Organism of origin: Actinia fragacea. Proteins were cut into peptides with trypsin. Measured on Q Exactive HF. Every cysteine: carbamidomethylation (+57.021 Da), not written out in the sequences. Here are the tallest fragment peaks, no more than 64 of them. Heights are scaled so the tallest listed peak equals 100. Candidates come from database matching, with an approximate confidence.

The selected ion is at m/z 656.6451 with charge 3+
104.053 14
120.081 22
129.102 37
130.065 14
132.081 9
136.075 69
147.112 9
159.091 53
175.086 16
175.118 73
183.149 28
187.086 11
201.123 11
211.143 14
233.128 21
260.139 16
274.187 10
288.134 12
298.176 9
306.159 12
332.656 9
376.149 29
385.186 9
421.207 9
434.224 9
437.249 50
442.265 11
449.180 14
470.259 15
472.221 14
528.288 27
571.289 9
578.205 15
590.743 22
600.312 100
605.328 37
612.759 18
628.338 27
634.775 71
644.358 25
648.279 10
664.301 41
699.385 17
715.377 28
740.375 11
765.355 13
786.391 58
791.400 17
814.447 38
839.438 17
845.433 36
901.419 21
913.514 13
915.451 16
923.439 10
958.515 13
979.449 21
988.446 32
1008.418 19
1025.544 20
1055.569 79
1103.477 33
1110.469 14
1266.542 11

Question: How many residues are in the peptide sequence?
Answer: 15 residues.

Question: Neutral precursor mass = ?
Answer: 1966.913 Da; that is (m/z − 1.00728) times 3.

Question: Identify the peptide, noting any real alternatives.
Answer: YKELAPYDSDWYYVR - 99%

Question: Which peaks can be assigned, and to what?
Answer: 600.312 y4; 175.118 y1; 136.075 immonium Y; 786.391 y5; 159.091 immonium W; 437.249 y3; 605.328 b5; 1103.477 y8; 988.446 y7; 376.149 internal PYD; 901.419 y6; 578.205 internal PYDSD; 765.355 y12-H2O^2; 1266.542 y9; 442.265 internal KELA; 274.187 y2; 385.186 y5-NH3^2; 421.207 b3

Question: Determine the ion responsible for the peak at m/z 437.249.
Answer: The ion y3 accounts for m/z 437.249: the last 3 residues (YVR), charge 1+.